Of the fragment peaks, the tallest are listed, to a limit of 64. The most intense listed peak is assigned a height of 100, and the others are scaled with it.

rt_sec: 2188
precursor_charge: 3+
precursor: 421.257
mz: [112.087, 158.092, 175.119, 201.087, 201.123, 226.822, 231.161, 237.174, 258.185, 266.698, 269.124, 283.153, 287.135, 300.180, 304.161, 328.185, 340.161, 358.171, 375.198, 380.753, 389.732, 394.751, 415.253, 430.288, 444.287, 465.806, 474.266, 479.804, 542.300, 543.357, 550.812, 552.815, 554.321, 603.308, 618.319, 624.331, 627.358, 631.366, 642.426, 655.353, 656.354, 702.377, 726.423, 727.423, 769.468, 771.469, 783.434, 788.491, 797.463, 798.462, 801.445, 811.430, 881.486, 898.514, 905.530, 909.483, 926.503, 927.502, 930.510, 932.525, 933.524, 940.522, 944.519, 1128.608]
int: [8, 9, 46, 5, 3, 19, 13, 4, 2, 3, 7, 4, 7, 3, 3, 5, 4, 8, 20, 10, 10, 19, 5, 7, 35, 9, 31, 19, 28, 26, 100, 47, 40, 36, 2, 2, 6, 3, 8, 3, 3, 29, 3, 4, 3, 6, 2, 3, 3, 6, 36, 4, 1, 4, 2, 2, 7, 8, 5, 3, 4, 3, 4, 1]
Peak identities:
175.119 → y1
304.161 → y2
375.198 → y3
474.266 → y4
603.308 → y5
702.377 → y6
801.445 → y7
231.161 → b1^2+
788.491 → b4
394.751 → b4^2+
444.287 → b5^2+
479.804 → b6^2+
158.092 → y1-17
287.135 → y2-17
358.171 → y3-17
783.434 → y7-18
543.357 → b2-17
642.426 → b3-17
771.469 → b4-17
415.253 → parent-18^3+
201.087 → internal AE
328.185 → internal VVE
112.087 → immonium R-17
Putative peptide: [TMTpro]-RVVEVAER
Chance of being right: 99%
Modified residues: a TMTpro tag on the N-terminus
Monoisotopic mass: 1260.7475 Da
Explained intensity: 49%
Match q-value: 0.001
Neutral mass: 1260.749 Da

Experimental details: Peptides were produced with trypsin as the protease. Recorded on Orbitrap Fusion Lumos.